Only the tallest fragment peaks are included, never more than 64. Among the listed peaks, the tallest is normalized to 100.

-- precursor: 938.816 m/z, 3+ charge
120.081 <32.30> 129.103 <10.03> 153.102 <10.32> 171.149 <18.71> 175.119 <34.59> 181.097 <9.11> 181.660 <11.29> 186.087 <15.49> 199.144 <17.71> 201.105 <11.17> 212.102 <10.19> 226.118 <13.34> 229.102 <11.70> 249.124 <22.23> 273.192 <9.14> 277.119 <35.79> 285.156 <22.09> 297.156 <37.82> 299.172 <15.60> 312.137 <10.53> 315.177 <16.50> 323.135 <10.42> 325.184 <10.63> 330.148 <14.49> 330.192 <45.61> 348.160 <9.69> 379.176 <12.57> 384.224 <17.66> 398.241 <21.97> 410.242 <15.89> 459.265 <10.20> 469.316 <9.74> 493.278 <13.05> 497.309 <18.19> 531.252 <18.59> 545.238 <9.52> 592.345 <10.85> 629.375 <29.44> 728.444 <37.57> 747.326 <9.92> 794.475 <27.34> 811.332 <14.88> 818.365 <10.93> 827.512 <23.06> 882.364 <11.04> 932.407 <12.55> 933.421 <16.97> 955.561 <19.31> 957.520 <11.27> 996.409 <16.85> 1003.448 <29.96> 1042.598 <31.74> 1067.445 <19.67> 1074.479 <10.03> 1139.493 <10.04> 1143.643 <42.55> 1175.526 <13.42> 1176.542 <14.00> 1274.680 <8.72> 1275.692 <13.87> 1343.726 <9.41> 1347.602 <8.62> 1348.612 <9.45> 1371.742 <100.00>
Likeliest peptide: VVGQLPTVPAQLTVTATAANATDTDM[+15.9949]GR, 90%
Chemical formula: C118H200N34O43S; Bonds covered: 10 of 27; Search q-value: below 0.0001; Protein match: Probable fatty acid synthase Fas (Fatty acid synthetase) (fas, P95029); Residues whose order the peaks leave open: G3-Q4, P6-V8, P9-A18, T22-D25, M26-G27
Annotated peaks: y1 = 175.119, y3 = 379.176, y7 = 811.332, y8 = 882.364, y9 = 996.409, y10 = 1067.445, b2 = 199.144, b4 = 384.224, b5 = 497.309, b8 = 794.475, y3-CH4SO = 315.177, y5-CH4SO = 531.252, y8-CH4SO = 818.365, y9-CH4SO = 932.407, y10-CH4SO = 1003.448, y11-CH4SO = 1074.479, y12-CH4SO = 1175.526, y15-NH3^2 = 747.326, a2 = 171.149, a5 = 469.316
Likely interfering peptide: FEAGTPMTSQVVGLAAAAR, 2+, precursor 938.98. Ions: b2 = 277.119, y5 = 459.265, y7 = 629.375, y8 = 728.444, y9 = 827.512, y11 = 1042.598, y12 = 1143.643, y14 = 1371.742

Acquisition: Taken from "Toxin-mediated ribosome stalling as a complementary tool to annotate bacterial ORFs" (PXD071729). The sample analysed here came from Mycobacterium tuberculosis H37Rv. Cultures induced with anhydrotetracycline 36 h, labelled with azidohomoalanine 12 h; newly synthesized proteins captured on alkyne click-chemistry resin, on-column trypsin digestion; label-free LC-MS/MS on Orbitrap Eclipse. Digestion protease: trypsin. Recorded on Orbitrap Eclipse.